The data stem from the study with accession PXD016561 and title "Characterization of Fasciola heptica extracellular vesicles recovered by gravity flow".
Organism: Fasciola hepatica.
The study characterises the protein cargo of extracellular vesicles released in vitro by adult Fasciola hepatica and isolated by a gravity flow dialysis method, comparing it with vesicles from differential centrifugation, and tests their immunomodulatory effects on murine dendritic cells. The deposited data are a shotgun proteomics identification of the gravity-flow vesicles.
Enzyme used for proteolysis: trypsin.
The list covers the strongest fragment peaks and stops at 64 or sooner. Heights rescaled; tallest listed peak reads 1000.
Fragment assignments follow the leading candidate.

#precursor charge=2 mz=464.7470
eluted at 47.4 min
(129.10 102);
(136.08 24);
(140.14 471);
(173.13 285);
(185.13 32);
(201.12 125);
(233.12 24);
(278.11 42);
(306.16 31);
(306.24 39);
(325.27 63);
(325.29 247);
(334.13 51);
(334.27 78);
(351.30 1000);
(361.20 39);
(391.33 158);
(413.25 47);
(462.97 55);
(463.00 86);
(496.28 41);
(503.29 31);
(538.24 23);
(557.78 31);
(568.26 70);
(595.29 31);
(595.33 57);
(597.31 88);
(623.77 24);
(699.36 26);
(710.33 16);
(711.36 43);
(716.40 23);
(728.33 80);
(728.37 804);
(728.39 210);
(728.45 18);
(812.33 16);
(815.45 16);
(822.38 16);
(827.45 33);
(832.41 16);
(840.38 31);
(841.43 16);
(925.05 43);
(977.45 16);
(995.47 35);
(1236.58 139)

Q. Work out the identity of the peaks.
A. 496.28 (y4), 597.31 (y5 +T), 728.37 (y6 +M), 827.45 (y7 +V), 201.12 (b2 +TV), 129.10 (y1-H2O), 173.13 (a2)

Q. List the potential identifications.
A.
  TVMTTFTK, probable, 90%

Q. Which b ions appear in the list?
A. b2.

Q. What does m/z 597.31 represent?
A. The ion at m/z 597.31 is y5, corresponding to the last 5 residues (TTFTK), charge 1+.